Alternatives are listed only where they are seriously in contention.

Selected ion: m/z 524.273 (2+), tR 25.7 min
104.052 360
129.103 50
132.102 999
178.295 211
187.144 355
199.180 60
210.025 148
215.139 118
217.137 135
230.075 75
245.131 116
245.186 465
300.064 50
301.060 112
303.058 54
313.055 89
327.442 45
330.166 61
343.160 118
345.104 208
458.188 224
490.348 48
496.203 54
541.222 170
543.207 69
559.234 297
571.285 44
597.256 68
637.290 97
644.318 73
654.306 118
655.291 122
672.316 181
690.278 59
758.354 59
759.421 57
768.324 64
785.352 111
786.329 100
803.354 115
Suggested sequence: TLDNDIMLI
Confidence: 98%
Modifications: none
Calculated mass: 1046.5318 Da
Precursor neutral mass: 1046.531 Da
Peak labels:
| m/z | ion |
|---|---|
| 132.102 | y1 |
| 245.186 | y2 |
| 215.139 | b2 |
| 330.166 | b3 |
| 559.234 | b5 |
| 672.316 | b6 |
| 803.354 | b7 |
| 541.222 | b5-H2O |
| 654.306 | b6-H2O |
| 655.291 | b6-NH3 |
| 785.352 | b7-H2O |
| 786.329 | b7-NH3 |
| 187.144 | a2 |
| 217.137 | internal-IM-CO |
| 230.075 | internal-DN |
| 245.131 | internal-IM |
| 343.160 | internal-LDN |
| 345.104 | internal-DND |
| 458.188 | internal-LDND |
| 104.052 | imm. M |

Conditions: The biological source of the sample is Xenopus laevis. Peptides were generated by digestion with trypsin. MS used: Orbitrap Fusion Lumos.